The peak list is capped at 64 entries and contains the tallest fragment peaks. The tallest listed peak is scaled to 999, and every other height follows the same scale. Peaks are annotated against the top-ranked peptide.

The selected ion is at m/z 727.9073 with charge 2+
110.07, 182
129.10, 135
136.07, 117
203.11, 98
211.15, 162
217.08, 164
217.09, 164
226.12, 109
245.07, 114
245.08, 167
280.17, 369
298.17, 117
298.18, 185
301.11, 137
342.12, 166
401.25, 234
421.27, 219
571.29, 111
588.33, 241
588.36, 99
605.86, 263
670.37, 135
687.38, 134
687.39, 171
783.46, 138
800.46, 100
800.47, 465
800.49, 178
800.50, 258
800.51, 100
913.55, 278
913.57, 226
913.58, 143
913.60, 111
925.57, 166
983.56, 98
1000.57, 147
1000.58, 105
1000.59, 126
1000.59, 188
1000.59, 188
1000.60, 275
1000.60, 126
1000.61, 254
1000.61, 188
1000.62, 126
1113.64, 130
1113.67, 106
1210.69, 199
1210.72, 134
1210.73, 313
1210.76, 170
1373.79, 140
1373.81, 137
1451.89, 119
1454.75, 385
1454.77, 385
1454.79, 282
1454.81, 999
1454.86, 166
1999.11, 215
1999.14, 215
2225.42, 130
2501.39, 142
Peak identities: y(5)+ (588.33), y(6)+ (687.39), y(7)+ (800.47), y(8)+ (913.55), y(9)+ (1000.59), y(10)+ (1113.67), y(11)+ (1210.73), y(11)++ (605.86), y(12)++ (670.37), b(2)+ (245.08), b(3)+ (342.12), y(5)-NH3+ (571.29), y(7)-NH3+ (783.46), y(9)-NH3+ (983.56), a(2)+ (217.09), prec+ (1454.79), int. PLS-H2O (280.17), int. PLS (298.18)
Proposed sequence: DEPLSILVRNNKG (prob. 99%)
Formula: C62H107N19O21; Calculated mass: 1453.7889 Da; Precursor mass error: +7.7 ppm; Bond coverage: 8 of 12; From protein: Ubiquitin-like protein ISG15 (ISG15, P05161); Location: 79-91; Taxon: Homo sapiens

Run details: The sample derives from Homo sapiens. Sample details: run type: fraction series; strain: IHW09100; material: HLA-homozygous B lymphoblastoid cells; medium: RPMI with 15% fetal bovine serum and sodium pyruvate; extract: HLA-DQ-bound peptides (SPVL3 antibody affinity eluate); fraction: RP-HPLC fraction 21. Note that the peptides were measured with no protease digestion. Note that the instrument was TripleTOF 5600.